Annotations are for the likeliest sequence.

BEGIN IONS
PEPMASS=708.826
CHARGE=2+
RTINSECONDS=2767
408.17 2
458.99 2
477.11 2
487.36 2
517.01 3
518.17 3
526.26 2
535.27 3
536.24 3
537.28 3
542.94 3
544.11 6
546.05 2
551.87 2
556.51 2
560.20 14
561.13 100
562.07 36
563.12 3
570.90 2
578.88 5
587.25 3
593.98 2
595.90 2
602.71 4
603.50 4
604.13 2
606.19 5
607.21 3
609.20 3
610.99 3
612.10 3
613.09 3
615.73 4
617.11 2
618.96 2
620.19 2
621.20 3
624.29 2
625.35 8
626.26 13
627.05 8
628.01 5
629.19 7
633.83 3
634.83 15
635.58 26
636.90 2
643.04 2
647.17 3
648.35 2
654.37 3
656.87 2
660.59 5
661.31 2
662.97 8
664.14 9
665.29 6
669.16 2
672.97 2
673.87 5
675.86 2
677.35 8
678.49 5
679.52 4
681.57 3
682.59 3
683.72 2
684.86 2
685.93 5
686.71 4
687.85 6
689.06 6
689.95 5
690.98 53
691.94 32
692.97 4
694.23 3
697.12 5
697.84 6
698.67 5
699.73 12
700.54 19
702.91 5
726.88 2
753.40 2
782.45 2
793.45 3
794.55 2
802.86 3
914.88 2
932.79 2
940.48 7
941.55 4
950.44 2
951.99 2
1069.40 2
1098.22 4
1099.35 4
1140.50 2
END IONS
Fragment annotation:
- 536.24: y_4+
- 664.14: y_5+
- 793.45: y_6+
- 940.48: y_7+
- 1069.40: y_8+
- 624.29: b_5+
- 753.40: b_6+
- 635.58: y_10-H2O++
- 606.19: b_5-H2O+
- 699.73: p-H2O++
- 794.55: y_6+ M+1
- 941.55: y_7+ M+1
Interpretation: EFAEFEQQNFK
Confidence: high
Modifications: none; Molecular formula: C65H89N15O21; Calculated monoisotopic mass: 1415.6357 Da; Explained intensity: 12%; Backbone bonds with an ion: 5 of 10; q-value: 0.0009; From protein: Peptide ABC transporter substrate-binding protein (oppA_5, A0A4U9RLL0); Species: Hathewaya histolytica

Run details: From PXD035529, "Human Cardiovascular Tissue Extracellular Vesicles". Experimental condition: organism: Homo sapiens; material: carotid artery tissue extracellular vesicles. The digestion used trypsin. Instrument: Orbitrap Fusion Lumos, CID. The fragment scans are low resolution (about ±0.5 m/z).